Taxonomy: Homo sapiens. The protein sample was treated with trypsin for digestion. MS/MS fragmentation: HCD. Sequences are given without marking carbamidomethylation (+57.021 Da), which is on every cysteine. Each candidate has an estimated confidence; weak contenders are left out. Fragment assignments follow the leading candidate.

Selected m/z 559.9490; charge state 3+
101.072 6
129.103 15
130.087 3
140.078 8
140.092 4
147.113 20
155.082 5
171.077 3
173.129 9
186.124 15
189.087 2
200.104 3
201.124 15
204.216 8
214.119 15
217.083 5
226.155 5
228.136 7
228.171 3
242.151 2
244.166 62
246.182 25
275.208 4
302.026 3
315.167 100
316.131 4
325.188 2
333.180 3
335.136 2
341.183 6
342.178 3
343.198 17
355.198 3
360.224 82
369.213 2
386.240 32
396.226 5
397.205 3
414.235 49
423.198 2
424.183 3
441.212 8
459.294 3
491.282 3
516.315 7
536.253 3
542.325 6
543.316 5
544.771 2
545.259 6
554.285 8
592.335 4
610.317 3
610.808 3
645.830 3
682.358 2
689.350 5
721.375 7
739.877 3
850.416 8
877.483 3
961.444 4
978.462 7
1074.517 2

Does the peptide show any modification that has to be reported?
No reportable modification.

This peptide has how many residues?
A total of 15 residues.

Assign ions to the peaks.
101.072 a1+, 129.103 y1-H2O+, 130.087 y1-NH3+, 147.113 y1+, 200.104 b2+, 275.208 y2+, 386.240 y3-H2O+, 441.212 b5-H2O+, 491.282 y4+, 544.771 y9-H2O++, 545.259 y9-NH3++, 554.285 b6-H2O+, 592.335 y5+, 610.317 y10++, 645.830 y11++, 682.358 b7-H2O+, 689.350 y12++, 721.375 y6+, 739.877 y13++, 850.416 y7+, 961.444 y8-NH3+, 978.462 y8+

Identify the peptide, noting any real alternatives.
QATSALQQEETSEKK [0.99]

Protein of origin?
Myomesin-1 (MYOM1, P52179), residues 225 to 239.

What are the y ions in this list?
y1, y2, y4, y5, y6, y7, y8, y10, y11, y12 and y13.